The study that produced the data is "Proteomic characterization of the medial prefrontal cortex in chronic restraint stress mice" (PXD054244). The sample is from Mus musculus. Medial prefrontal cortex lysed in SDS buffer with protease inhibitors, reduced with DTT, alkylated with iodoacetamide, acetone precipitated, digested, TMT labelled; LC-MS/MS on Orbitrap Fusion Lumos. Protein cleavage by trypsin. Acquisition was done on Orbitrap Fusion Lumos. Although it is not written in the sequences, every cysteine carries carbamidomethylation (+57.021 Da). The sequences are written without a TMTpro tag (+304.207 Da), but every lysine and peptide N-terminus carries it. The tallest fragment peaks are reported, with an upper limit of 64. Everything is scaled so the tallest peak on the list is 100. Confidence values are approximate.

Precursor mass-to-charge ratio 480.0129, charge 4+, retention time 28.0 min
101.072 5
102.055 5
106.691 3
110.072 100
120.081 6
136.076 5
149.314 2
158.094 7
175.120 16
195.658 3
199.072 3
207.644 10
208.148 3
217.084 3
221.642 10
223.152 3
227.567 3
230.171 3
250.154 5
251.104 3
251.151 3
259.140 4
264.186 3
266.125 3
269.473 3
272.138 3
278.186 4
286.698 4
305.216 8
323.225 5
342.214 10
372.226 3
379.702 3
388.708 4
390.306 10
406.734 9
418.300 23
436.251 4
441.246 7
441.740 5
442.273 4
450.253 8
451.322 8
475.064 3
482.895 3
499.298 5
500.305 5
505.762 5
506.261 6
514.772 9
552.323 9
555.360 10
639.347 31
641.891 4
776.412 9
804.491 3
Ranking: {"IHQESELHSYLTR": 0.99}
Mods: only the fixed ones
Formula: C78[13C]7H134N22[15N]2O26
Calculated monoisotopic mass: 1916.0077 Da
Explained intensity: 76%
Bonds covered: 10 of 12
Precursor neutral mass: 1916.022 Da
Residues the ladder does not order: Y10-T12
Annotated peaks: 175.12 = y1 | 552.32 = y4 | 639.35 = y5 | 776.41 = y6 | 388.71 = y6^2 | 418.30 = b1 | 555.36 = b2 | 278.19 = b2^2 | 342.21 = b3^2 | 406.73 = b4^2 | 450.25 = b5^2 | 514.77 = b6^2 | 158.09 = y1-17 | 259.14 = y2-17 | 372.23 = y3-17 | 379.70 = y6-18^2 | 436.25 = y7-18^2 | 441.25 = b5-18^2 | 441.74 = b5-17^2 | 505.76 = b6-18^2 | 506.26 = b6-17^2 | 390.31 = a1 | 199.07 = ES-18 internal | 217.08 = ES internal | 251.10 = SY internal | 251.15 = LH internal | 266.13 = HQ internal | 101.07 = Q immonium | 102.06 = E immonium | 110.07 = H immonium | 136.08 = Y immonium | 305.22 = intact tag